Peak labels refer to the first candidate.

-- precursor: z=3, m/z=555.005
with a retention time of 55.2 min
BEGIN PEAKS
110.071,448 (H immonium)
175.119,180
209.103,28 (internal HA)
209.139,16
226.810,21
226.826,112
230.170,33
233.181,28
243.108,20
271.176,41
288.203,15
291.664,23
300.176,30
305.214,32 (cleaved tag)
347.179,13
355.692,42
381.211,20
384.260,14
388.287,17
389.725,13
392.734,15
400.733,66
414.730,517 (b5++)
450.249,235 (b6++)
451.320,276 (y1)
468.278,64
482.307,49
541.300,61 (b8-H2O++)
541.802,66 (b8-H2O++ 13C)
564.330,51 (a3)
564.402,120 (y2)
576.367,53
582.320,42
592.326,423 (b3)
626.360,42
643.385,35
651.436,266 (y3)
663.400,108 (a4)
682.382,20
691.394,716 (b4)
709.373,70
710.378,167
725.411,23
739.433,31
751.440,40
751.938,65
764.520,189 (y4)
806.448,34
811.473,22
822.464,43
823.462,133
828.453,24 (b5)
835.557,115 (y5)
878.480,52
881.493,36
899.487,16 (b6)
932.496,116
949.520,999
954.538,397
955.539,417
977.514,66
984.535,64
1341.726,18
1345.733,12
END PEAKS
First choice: [TMTpro]-TGEVHALSIK[TMTpro]
Reliability: 99%
Next best: none in contention
Molecular formula: C62[13C]14H129N15[15N]4O21; Calculated mass: 1661.9962 Da; Share of listed intensity explained: 49%; Backbone bonds with an ion: 7 of 9; Species: Bdellovibrio bacteriovorus; Observed mass: 1661.993 Da

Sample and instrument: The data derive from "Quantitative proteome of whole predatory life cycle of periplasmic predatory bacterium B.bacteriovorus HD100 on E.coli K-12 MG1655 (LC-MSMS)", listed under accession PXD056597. Derived from Bdellovibrio bacteriovorus HD100. The sample: strain: HD100 and K-12 MG1655; material: cell pellet; genotype: wild type; medium: Ca/HEPES buffer. The digest was prepared with trypsin. Acquisition instrument: Orbitrap Fusion Lumos.